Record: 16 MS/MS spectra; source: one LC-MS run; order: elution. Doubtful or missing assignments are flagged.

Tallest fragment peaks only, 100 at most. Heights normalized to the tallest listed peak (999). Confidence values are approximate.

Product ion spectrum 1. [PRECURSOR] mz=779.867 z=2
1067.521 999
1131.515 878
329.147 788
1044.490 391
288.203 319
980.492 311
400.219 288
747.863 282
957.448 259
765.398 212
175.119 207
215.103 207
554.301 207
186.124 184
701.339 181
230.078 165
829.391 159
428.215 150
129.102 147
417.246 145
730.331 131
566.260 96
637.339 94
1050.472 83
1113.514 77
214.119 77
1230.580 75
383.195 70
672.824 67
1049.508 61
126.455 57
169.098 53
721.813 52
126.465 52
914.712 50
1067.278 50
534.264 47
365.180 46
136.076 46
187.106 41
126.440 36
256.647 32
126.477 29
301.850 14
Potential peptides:
1) VDNVSSQQM[Oxidation]HEIR (prob. 0.99)
Elemental formula: C62H103N21O24S; Monoisotopic mass: 1557.7206 Da; Order not fixed by the main ion series: V1-D2
Fragment ions: y1 (175.119), int. NV-CO (186.124), a2 (187.106), int. NV (214.119), b2 (215.103), int. DN (230.078), y2 (288.203), b3 (329.147), y3-NH3 (400.219), y3 (417.246), b4 (428.215), y9-CH4SO++ (534.264), y4 (554.301), y9++ (566.260), y5-CH4SO (637.339), y11++ (672.824), y5 (701.339), y12-NH3++ (721.813), b7 (730.331), p-CH4SO++ (747.863), y6-CH4SO (765.398), y6 (829.391), y7 (957.448), y8-CH4SO (980.492), y8 (1044.490), y9-CH4SO (1067.521), y9-H2O (1113.514), y9 (1131.515), y10 (1230.580)

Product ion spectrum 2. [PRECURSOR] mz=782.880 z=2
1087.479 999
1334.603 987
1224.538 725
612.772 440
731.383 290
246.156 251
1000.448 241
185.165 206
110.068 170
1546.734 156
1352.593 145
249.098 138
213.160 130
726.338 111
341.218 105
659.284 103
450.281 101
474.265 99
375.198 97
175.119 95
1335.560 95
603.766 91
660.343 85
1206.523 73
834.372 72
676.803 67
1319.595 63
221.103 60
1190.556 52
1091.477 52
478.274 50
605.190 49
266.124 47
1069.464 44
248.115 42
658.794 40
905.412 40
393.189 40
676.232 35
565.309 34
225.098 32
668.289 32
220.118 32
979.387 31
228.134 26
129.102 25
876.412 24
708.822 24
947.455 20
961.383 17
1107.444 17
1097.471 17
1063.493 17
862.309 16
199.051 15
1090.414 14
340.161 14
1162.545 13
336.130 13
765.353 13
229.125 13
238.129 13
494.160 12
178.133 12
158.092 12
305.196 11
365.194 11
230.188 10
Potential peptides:
1) IVQHSN[Ammonia-loss]GDAWVEAR (prob. 0.70)
Fragment ions: y1-NH3 (158.092), y1 (175.119), a2 (185.165), b2 (213.160), int. HS (225.098), int. VQ (228.134), int. QH-CO (238.129), y2 (246.156), int. QH (266.124), b3 (341.218), int. VQH (365.194), y3 (375.198), a4 (450.281), y4 (474.265), b4 (478.274), b5 (565.309), y11-H2O++ (603.766), y11++ (612.772), y5 (660.343), y12-NH3++ (668.289), y12++ (676.803), y13++ (726.338), y6 (731.383), b8 (834.372), b9 (905.412), y9 (1000.448), y10-H2O (1069.464), y10 (1087.479), b11 (1190.556), y11-H2O (1206.523), y11 (1224.538), b12 (1319.595), y12-NH3 (1335.560), y12 (1352.593)

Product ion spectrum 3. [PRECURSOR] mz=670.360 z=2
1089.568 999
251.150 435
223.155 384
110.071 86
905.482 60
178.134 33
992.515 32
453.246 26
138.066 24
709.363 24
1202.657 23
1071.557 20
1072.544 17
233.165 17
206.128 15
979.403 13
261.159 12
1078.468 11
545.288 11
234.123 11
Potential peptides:
1) HLPSPVTAQAYR (prob. 0.90)
Elemental formula: C60H94N18O17; Monoisotopic mass: 1338.7044 Da; Order not fixed by the main ion series: P5-V6, T7-R12
Fragment ions: immonium H (110.071), a2 (223.155), b2 (251.150), y8++ (453.246), y10++ (545.288), y6 (709.363), y8 (905.482), y9 (992.515), y10-H2O (1071.557), y10-NH3 (1072.544), y10 (1089.568), y11 (1202.657)

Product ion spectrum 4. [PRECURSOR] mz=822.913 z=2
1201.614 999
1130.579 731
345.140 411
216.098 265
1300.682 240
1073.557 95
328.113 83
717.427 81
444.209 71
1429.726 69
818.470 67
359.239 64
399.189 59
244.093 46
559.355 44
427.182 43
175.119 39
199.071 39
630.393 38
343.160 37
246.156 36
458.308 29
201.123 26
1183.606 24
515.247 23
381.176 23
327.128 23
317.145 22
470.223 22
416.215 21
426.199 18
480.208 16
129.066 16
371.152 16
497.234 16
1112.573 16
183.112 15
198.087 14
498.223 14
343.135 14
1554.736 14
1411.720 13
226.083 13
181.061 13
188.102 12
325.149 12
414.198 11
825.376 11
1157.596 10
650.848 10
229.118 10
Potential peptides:
1) TNEVAGD[Dehydrated]GTTSATVLAR (prob. 0.75)
2) TNEVAGDGT[Dehydrated]TSATVLAR (prob. 0.15)
Fragment ions, assuming the first: int. AG (129.066), y1 (175.119), int. TV-H2O (183.112), a2 (188.102), b2-H2O (198.087), b2-NH3 (199.071), int. TV (201.123), b2 (216.098), int. AGD[Dehydrated] (226.083), int. EV (229.118), int. NE (244.093), y2 (246.156), a3 (317.145), int. VAGD[Dehydrated] (325.149), b3-H2O (327.128), b3-NH3 (328.113), int. NEV (343.160), b3 (345.140), y3 (359.239), int. NEVA (414.198), a4 (416.215), b4-H2O (426.199), b4-NH3 (427.182), b4 (444.209), y4 (458.308), b5-H2O (497.234), b5-NH3 (498.223), b5 (515.247), y5 (559.355), y6 (630.393), y14++ (650.848), y7 (717.427), y8 (818.470), y11 (1073.557), y12-H2O (1112.573), y12 (1130.579), y13-H2O (1183.606), y13 (1201.614), y14 (1300.682), y15-H2O (1411.720), y15 (1429.726)

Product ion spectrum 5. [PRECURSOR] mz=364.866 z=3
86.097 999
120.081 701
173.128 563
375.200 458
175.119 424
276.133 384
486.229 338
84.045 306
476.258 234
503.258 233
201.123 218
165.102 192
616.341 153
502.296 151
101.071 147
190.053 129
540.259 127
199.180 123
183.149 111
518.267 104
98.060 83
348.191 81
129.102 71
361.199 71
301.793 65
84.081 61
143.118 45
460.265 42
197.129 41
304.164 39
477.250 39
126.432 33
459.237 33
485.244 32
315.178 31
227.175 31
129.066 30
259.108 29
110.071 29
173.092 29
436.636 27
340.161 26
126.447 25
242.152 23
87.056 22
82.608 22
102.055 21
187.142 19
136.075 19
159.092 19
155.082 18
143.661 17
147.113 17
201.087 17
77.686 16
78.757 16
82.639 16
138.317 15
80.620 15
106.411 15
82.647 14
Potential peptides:
1) SLFQIQAER picked at isotope +1 (prob. 0.99)
Elemental formula: C48H78N14O15; Monoisotopic mass: 1090.5771 Da; Order not fixed by the main ion series: S1-L2
Fragment ions: immonium E-H2O (84.045), immonium L/I (86.097), immonium Q (101.071), immonium E (102.055), immonium F (120.081), int. AE-CO (173.092), a2 (173.128), y1 (175.119), int. AE (201.087), b2 (201.123), int. QI (242.152), int. FQ (276.133), y2 (304.164), b3 (348.191), y3 (375.200), b4 (476.258), y4-H2O (485.244), y4-NH3 (486.229), y4 (503.258), y5 (616.341)

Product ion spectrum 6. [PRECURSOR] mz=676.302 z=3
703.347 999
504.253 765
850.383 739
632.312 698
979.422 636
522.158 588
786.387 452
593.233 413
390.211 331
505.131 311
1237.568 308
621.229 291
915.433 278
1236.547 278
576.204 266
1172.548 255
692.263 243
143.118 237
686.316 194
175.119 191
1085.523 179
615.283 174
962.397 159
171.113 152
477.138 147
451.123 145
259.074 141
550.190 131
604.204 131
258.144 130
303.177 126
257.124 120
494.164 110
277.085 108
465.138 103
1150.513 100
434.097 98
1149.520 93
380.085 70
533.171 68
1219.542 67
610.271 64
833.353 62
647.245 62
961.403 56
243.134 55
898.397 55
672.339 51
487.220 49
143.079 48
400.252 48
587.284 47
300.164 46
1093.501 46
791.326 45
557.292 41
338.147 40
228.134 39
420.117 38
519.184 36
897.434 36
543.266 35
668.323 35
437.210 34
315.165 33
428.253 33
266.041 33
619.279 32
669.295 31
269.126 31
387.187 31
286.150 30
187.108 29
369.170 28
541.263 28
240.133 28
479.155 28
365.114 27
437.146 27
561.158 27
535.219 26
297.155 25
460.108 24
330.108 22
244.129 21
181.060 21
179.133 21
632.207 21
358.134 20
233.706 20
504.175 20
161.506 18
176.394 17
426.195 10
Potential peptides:
1) AANC[Trioxidation]GGVAVSGLEM[Oxidation]AQNSQR (prob. 0.85)
Elemental formula: C77H131N27O33S2; Monoisotopic mass: 2025.8844 Da; Order not fixed by the main ion series: C4-G5, G11-L12
Fragment ions: b2 (143.079), int. VA-CO (143.118), int. VA (171.113), y1 (175.119), int. VS (187.108), int. GVA (228.134), int. AVS-H2O (240.133), int. LE (243.134), int. VSG (244.129), b3 (257.124), int. AVS (258.144), int. EM[Oxidation]-H2O (259.074), int. NC[Trioxidation] (266.041), int. EM[Oxidation] (277.085), y2-NH3 (286.150), y2 (303.177), int. AVSG (315.165), int. C[Trioxidation]GGV (365.114), int. NC[Trioxidation]GG (380.085), int. SGLE (387.187), y3 (390.211), a5 (437.146), b5 (465.138), y4-NH3 (487.220), a6 (494.164), y4 (504.253), b6-NH3 (505.131), b6 (522.158), a7 (593.233), b7-NH3 (604.204), y11-NH3++ (610.271), y5-NH3 (615.283), b7 (621.229), y5 (632.312), y12++ (668.323), y6-NH3 (686.316), b8 (692.263), y6 (703.347), y7-CH4SO (786.387), b9 (791.326), y7-NH3 (833.353), y7 (850.383), y8-H2O (961.403), y8-NH3 (962.397), y8 (979.422), y10 (1149.520), y10 M+1 (1150.513), y11-NH3 (1219.542), y11 (1236.547)

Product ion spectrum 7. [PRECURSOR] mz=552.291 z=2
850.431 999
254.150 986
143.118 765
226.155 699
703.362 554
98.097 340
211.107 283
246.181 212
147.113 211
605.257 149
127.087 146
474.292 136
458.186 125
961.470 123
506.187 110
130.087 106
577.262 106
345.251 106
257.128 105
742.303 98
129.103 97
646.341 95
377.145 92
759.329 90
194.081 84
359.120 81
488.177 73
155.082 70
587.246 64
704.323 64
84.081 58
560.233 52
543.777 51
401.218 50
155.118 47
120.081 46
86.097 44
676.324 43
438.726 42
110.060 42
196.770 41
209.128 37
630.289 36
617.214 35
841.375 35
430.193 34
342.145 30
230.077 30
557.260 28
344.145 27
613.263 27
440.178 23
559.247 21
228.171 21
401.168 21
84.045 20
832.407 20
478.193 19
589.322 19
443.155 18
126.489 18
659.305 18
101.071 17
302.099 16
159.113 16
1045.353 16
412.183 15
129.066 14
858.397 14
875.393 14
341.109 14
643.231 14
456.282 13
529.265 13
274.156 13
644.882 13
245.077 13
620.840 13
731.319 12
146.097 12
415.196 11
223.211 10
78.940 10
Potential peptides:
1) [Delta:H(2)C(2)]-VQFGGDEVVK (prob. 0.85)
Monoisotopic mass: 1102.5659 Da; Order not fixed by the main ion series: V1-Q2
Fragment ions: immonium E-H2O (84.045), immonium K-NH3 (84.081), a1 (98.097), immonium Q (101.071), immonium F (120.081), y1-H2O (129.103), y1-NH3 (130.087), y1 (147.113), a2 (226.155), y2-H2O (228.171), int. GGD (230.077), int. DE (245.077), y2 (246.181), b2 (254.150), int. GDE (302.099), int. DEV (344.145), y3 (345.251), int. GGDE (359.120), int. FGGD (377.145), int. GDEV (401.168), b3 (401.218), y4-H2O (456.282), y4 (474.292), p-NH3++ (543.777), y5 (589.322), b6-NH3 (613.263), b6 (630.289), y6 (646.341), y7 (703.362), b7-NH3 (742.303), b7 (759.329), b8-NH3 (841.375), y8 (850.431), b8 (858.397), y9-NH3 (961.470)

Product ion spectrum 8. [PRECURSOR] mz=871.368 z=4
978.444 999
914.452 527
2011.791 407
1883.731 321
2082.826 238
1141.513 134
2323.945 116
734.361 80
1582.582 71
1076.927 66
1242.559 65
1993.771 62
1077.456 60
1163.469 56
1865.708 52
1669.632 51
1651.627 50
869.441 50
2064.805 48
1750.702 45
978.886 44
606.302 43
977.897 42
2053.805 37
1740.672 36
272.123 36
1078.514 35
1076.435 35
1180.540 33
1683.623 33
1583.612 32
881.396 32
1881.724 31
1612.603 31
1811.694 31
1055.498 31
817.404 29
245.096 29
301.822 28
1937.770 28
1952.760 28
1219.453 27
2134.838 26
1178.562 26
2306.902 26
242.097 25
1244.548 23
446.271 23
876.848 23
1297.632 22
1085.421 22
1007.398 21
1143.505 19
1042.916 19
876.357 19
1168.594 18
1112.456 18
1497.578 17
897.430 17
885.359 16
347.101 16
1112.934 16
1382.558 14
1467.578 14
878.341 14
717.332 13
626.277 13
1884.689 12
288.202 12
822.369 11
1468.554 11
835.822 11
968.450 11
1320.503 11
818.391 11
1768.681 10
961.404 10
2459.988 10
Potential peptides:
1) [Carbamyl]-SAANDDAQHEHTFDSVDAGASATYPM[Oxidation]QC[Carbamidomethyl]SALR (prob. 0.75)
Fragment ions: int. PM[Oxidation] (245.096), y2 (288.202), y4 (446.271), y5 (606.302), y6-NH3 (717.332), y6 (734.361), b16-NH3++ (876.357), y7 (881.396), y8-CH4SO (914.452), y8-NH3 (961.404), b18++ (977.897), y8 (978.444), b21-H2O++ (1076.435), b21-NH3++ (1076.927), b21++ (1085.421), b22-NH3++ (1112.456), y9 (1141.513), y10-CH4SO (1178.562), b11 (1219.453), y10 (1242.559), b12 (1320.503), b13 (1467.578), b14 (1582.582), b15-H2O (1651.627), b15 (1669.632), b16-H2O (1750.702), b16 (1768.681), b17-H2O (1865.708), b17 (1883.731), b18-NH3 (1937.770), b19-H2O (1993.771), b19 (2011.791), b20-H2O (2064.805), b20 (2082.826), b23-H2O (2323.945)

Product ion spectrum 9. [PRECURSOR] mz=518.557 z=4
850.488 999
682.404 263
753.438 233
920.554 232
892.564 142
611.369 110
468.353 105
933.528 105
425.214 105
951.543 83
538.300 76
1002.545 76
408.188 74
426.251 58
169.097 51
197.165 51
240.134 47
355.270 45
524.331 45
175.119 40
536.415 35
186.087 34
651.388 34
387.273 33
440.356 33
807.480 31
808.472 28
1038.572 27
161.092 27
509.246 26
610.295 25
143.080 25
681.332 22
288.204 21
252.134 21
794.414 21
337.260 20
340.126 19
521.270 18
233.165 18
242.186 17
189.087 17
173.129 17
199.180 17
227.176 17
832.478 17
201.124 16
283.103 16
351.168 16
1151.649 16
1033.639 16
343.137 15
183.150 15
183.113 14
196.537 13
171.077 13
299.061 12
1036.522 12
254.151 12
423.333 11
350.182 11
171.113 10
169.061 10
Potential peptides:
1) KLLIGQD[Dehydrated]GILSTPAASHVIR (prob. 0.85)
Elemental formula: C93H159N27O26; Monoisotopic mass: 2070.1950 Da; Order not fixed by the main ion series: K1-L2, G5-G8
Fragment ions: int. AA (143.080), int. ST-CO (161.092), int. PA (169.097), int. ST-H2O (171.077), int. IG (171.113), int. LS-CO (173.129), y1 (175.119), int. LS-H2O (183.113), int. GQ (186.087), int. ST (189.087), int. LL-CO (199.180), int. LS (201.124), int. LL (227.176), int. PAA (240.134), b2 (242.186), y4-NH3++ (254.151), int. GQD[Dehydrated] (283.103), y2 (288.204), b3-H2O (337.260), int. GQD[Dehydrated]G (340.126), b3 (355.270), y3 (387.273), b4 (468.353), y4 (524.331), y5 (611.369), b13-NH3++ (651.388), y6 (682.404), y7 (753.438), b8 (807.480), y8-H2O (832.478), y8 (850.488), a9 (892.564), b9 (920.554), y9-H2O (933.528), y9 (951.543), b10 (1033.639), y10 (1038.572), y11 (1151.649)

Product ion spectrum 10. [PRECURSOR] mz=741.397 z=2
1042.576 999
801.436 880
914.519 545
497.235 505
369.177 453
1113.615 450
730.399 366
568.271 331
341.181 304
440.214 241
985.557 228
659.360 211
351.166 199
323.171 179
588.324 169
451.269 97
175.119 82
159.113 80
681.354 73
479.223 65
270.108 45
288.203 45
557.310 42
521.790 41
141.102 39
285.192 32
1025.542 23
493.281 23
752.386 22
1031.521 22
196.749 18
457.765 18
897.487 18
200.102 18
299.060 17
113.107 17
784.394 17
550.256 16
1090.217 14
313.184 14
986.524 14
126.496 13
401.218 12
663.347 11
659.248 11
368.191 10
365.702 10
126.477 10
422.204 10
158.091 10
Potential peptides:
1) [Glu->pyro-Glu]-EASVAGAIAAAHYIR (prob. 0.75)
Fragment ions: y1-NH3 (158.091), y1 (175.119), int. AGA (200.102), b3 (270.108), y2 (288.203), int. AGAI (313.184), a4 (341.181), b4-H2O (351.166), b4 (369.177), y7++ (401.218), b5-H2O (422.204), b5 (440.214), y3 (451.269), y8++ (457.765), b6-H2O (479.223), y9++ (493.281), b6 (497.235), y10++ (521.790), b7-H2O (550.256), y11++ (557.310), b7 (568.271), y4 (588.324), y5 (659.360), b8-H2O (663.347), b8 (681.354), y6 (730.399), b9 (752.386), y7 (801.436), y8-NH3 (897.487), y8 (914.519), y9 (985.557), y10-NH3 (1025.542), b12 (1031.521), y10 (1042.576), y11 (1113.615)

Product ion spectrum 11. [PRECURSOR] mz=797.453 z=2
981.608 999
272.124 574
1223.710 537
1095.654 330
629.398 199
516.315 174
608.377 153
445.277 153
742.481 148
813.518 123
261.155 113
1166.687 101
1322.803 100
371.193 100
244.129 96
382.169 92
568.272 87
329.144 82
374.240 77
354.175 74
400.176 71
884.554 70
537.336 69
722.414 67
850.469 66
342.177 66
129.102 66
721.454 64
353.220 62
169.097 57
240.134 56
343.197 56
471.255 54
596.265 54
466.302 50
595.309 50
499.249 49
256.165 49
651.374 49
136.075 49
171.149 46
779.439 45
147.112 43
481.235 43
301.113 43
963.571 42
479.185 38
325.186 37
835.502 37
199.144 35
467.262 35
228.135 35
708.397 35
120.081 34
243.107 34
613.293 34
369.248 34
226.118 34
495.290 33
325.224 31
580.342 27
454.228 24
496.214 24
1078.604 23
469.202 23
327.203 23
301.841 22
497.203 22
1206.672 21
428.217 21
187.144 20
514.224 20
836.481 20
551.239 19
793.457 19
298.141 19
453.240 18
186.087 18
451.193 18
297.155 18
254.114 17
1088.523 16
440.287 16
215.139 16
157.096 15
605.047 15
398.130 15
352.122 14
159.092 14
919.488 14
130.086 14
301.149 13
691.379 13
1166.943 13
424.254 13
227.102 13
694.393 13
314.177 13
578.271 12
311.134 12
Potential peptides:
1) GDVVGANPAAILAALNK (prob. 0.99)
Elemental formula: C70H120N20O22; Monoisotopic mass: 1592.8886 Da; Order not fixed by the main ion series: G1-V3
Fragment ions: y1-H2O (129.102), y1-NH3 (130.086), y1 (147.112), int. VG (157.096), int. PA (169.097), int. VV-CO (171.149), int. AN (186.087), int. VV (199.144), int. LN (228.135), int. PAA (240.134), int. GAN (243.107), a3 (244.129), b3-H2O (254.114), int. VVG (256.165), y2 (261.155), b3 (272.124), int. VVGA (327.203), int. VGAN (342.177), a4 (343.197), int. PAAI (353.220), int. ANPA (354.175), int. AAIL (369.248), b4 (371.193), y3 (374.240), b5 (428.217), y4 (445.277), int. PAAIL (466.302), a6 (471.255), b6-H2O (481.235), b6 (499.249), y5 (516.315), int. PAAILA (537.336), b7-NH3 (596.265), b7 (613.293), y6 (629.398), y7 (742.481), y8 (813.518), y9 (884.554), y10 (981.608), y11 (1095.654), y12 (1166.687), y13-NH3 (1206.672), y13 (1223.710)

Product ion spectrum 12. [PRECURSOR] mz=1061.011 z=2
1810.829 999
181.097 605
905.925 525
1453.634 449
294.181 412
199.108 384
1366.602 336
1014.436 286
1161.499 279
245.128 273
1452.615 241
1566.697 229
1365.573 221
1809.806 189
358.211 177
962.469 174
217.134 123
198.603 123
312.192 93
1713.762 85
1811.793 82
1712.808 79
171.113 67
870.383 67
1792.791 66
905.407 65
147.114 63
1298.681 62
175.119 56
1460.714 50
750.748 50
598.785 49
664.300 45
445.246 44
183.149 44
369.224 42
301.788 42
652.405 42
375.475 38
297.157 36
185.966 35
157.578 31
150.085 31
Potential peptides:
1) PTIPFLSGFFGSSSSSSSSNK (prob. 0.90)
Elemental formula: C94H141N23O33; Monoisotopic mass: 2120.0062 Da; Order not fixed by the main ion series: P1-T2, F5-L6, G8-F9, G11-S12, S13-N20
Fragment ions: y1 (147.114), a2 (171.113), b2-H2O (181.097), b2 (199.108), int. PF-CO (217.134), int. PF (245.128), b3-H2O (294.181), b3 (312.192), int. IPF (358.211), int. PFLS (445.246), y9 (870.383), y18++ (905.407), y11 (1014.436), y12 (1161.499), y14 (1365.573), y15 (1452.615), y17 (1712.808), y18-NH3 (1792.791), y18 (1809.806)

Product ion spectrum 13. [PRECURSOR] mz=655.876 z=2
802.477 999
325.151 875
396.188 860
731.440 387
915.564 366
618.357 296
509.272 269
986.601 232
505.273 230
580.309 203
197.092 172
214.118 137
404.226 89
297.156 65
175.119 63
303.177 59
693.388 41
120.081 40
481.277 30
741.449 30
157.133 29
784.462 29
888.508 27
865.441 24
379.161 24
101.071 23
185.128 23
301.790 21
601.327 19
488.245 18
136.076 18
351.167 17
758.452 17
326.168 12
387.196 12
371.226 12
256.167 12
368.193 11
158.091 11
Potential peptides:
1) VNQ[Ammonia-loss]AIALLTTGAR (prob. 0.45)
2) VN[Ammonia-loss]QAIALLTTGAR (prob. 0.30)
Fragment ions, assuming the first: int. AI-CO (157.133), y1-NH3 (158.091), y1 (175.119), int. AI (185.128), b2-NH3 (197.092), b2 (214.118), int. AIA (256.167), a3 (297.156), y3 (303.177), b3 (325.151), a4 (368.193), b4-NH3 (379.161), y4-NH3 (387.196), b4 (396.188), y4 (404.226), a5 (481.277), y5-NH3 (488.245), y5 (505.273), b5 (509.272), b6 (580.309), y6-NH3 (601.327), y6 (618.357), b7 (693.388), y7 (731.440), y8-H2O (784.462), y8 (802.477), y9 (915.564), y10 (986.601)

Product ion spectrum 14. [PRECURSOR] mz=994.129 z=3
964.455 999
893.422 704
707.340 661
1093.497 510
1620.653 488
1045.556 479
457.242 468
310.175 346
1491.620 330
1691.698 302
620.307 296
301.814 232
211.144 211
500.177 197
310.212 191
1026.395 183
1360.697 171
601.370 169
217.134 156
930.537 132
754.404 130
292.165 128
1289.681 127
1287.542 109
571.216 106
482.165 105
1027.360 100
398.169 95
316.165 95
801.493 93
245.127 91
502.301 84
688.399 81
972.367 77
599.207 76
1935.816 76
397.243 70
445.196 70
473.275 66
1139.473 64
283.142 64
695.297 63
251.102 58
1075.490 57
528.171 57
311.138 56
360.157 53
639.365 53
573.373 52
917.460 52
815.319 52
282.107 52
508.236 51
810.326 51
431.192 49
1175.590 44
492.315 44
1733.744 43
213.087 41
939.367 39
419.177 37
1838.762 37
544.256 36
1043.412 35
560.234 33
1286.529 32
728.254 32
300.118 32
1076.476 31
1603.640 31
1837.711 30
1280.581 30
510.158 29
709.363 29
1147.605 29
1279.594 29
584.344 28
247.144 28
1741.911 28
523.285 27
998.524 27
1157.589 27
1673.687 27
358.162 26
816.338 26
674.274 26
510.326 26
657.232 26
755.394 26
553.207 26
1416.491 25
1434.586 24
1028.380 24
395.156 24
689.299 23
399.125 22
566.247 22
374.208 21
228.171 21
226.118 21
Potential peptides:
1) KYPIVSIEDPFAED[Dehydrated]DWEAWSYFYK (prob. 0.45)
2) KYPIVSIEDPFAEDD[Dehydrated]WEAWSYFYK (prob. 0.45)
Fragment ions, assuming the first: int. PI (211.144), int. DP (213.087), int. PF-CO (217.134), int. PF (245.127), int. SY (251.102), int. YF-CO (283.142), b2 (292.165), y2 (310.175), int. PIV (310.212), int. YF (311.138), int. PFA (316.165), int. IED (358.162), int. DPF (360.157), int. YPI (374.208), int. PIVS (397.243), int. SYF (398.169), int. DPFA (431.192), int. SIED (445.196), y3 (457.242), int. YPIV (473.275), b4 (502.301), int. PIVSI (510.326), b9++ (523.285), int. ED[Dehydrated]DW (528.171), a5 (573.373), b5-NH3 (584.344), b5 (601.370), y4 (620.307), b6 (688.399), y10-NH3++ (689.299), y5 (707.340), b7 (801.493), y6 (893.422), b8 (930.537), y7 (964.455), b9 (1045.556), y8-H2O (1075.490), y8-NH3 (1076.476), y8 (1093.497), b11 (1289.681), y11 (1491.620), y12-NH3 (1603.640), y12 (1620.653), y13-H2O (1673.687), y13 (1691.698), y14 (1838.762), y15 (1935.816)

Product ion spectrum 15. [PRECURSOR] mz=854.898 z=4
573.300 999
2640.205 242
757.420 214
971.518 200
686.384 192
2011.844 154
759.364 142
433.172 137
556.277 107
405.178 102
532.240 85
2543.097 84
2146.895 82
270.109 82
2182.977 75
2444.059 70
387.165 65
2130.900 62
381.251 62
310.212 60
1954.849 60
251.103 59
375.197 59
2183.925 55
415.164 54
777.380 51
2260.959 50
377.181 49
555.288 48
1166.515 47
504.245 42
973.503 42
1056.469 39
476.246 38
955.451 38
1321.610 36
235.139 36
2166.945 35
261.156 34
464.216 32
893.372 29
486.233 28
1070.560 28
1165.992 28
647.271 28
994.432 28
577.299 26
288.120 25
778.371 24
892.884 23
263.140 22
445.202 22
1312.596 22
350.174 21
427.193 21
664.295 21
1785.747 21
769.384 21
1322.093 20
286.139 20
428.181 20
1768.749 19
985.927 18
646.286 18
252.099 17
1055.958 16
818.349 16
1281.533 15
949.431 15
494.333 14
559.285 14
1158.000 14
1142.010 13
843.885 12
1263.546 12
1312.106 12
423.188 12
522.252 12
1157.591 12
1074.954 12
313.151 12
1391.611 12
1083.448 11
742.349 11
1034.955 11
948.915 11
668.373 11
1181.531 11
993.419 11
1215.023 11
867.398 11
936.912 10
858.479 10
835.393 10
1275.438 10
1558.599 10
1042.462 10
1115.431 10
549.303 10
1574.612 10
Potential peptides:
1) EASYVNIPVIALC[Carbamidomethyl]DADSPTEYVDVAIPTNNK plus a calcium ion in place of two protons (+37.947 Da), site not determined (prob. 0.40)
Fragment ions: int. SY (251.103), y2 (261.156), int. YV (263.140), b3-H2O (270.109), int. SPT (286.139), b3 (288.120), int. IPV (310.212), int. PTN (313.151), int. SYV (350.174), y3 (375.197), int. YVN (377.181), int. PVIA (381.251), int. PTNN (427.193), b4-H2O (433.172), int. SYVN (464.216), y4 (476.246), int. PVIAL (494.333), b5-H2O (532.240), y5-H2O (555.288), y5-NH3 (556.277), y5 (573.300), b6-H2O (646.286), b6-NH3 (647.271), b6 (664.295), y6-H2O (668.373), y6 (686.384), y7 (757.420), b7-H2O (759.364), b7 (777.380), y9 (971.518), b9 (973.503), y24-NH3++ (1312.106), y19 (2146.895), b20-NH3 (2166.945), b23-H2O (2543.097), y24 (2640.205)

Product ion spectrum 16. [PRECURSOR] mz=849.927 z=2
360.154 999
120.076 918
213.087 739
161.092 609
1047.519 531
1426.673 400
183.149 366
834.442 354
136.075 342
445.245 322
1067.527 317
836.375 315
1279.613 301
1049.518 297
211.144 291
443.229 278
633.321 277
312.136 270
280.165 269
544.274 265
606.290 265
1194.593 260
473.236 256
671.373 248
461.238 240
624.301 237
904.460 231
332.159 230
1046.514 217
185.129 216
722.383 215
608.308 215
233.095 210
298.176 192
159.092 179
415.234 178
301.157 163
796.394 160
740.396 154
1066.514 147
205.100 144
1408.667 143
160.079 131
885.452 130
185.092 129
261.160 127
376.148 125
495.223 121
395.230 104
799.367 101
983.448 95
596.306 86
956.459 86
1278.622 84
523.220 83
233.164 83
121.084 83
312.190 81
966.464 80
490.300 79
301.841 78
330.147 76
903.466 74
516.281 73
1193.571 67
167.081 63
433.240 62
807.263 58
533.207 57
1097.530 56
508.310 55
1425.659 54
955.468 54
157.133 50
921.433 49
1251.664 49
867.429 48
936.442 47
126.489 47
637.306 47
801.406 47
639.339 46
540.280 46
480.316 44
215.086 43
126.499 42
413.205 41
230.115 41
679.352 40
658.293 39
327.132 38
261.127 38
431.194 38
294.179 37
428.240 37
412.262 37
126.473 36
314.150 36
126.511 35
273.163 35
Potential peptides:
1) MTPLPSIYYPDFIAA (prob. 0.99)
Elemental formula: C82H119N15O22S; Monoisotopic mass: 1697.8375 Da; Order not fixed by the main ion series: M1-T2, S6-I7, P10-D11
Fragment ions: immonium Y (136.075), y2 (161.092), a2 (205.100), b2-H2O (215.086), b2 (233.095), b3-H2O (312.136), b3 (330.147), a4 (415.234), b4 (443.229), b5 (540.280), y6 (633.321), b7-H2O (722.383), b7 (740.396), y7 (796.394), b8-H2O (885.452), b8 (903.466), b9 (1066.514), b11 (1278.622), b12 (1425.659)

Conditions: Taxonomy: Sordaria macrospora. The sample: strain: R19027 (wild type); genotype: wild type; genome: PRJNA391581; material: mycelium; time: 7 days; medium: BMM liquid medium; method: trypsin digestion, pH 8. Cleavage enzyme: trypsin.